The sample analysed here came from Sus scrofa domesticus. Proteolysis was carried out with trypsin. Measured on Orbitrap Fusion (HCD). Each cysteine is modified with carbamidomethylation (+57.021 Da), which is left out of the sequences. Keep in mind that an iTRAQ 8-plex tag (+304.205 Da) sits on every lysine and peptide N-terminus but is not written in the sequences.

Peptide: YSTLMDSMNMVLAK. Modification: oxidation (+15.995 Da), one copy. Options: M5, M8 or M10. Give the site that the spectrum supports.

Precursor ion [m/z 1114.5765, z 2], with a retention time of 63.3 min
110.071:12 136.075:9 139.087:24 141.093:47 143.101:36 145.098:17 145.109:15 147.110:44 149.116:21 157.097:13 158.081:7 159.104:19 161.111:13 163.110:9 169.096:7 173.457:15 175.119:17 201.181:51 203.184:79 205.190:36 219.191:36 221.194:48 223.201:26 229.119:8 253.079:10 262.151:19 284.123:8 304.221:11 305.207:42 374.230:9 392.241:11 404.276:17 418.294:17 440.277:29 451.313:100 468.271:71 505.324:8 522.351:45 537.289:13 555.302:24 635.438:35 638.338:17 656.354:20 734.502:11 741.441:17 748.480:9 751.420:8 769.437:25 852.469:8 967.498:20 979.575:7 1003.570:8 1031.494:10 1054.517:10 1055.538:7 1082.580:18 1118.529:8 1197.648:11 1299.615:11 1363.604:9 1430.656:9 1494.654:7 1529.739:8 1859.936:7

The modification resides on M5; written in full, YSTLM(+15.99)DSMNMVLAK. The observation of b(6) at 1031.494, b(7) at 1118.529 and y(8) at 1197.648 is consistent with M5 and inconsistent with M8. b(6) at 1031.494, y(8) at 1197.648 and b(9) at 1363.604 will fit M5 but will not fit M10.

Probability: 99%
Fragment ions:
| m/z | ion |
|---|---|
| 136.08 | imm Y |
| 440.28 | a(1) |
| 451.31 | y(1) |
| 468.27 | b(1) |
| 505.32 | y(2)-NH3 |
| 522.35 | y(2) |
| 537.29 | b(2)-H2O |
| 555.30 | b(2) |
| 635.44 | y(3) |
| 638.34 | b(3)-H2O |
| 656.35 | b(3) |
| 734.50 | y(4) |
| 741.44 | a(4) |
| 751.42 | b(4)-H2O |
| 769.44 | b(4) |
| 852.47 | b(5)-CH4SO |
| 967.50 | b(6)-CH4SO |
| 979.58 | y(6) |
| 1031.49 | b(6) |
| 1082.58 | p-CH4SO^2+ |
| 1118.53 | b(7) |
| 1197.65 | y(8) |
| 1299.62 | b(9)-CH4SO |
| 1363.60 | b(9) |
| 1430.66 | b(10)-CH4SO |
| 1494.65 | b(10) |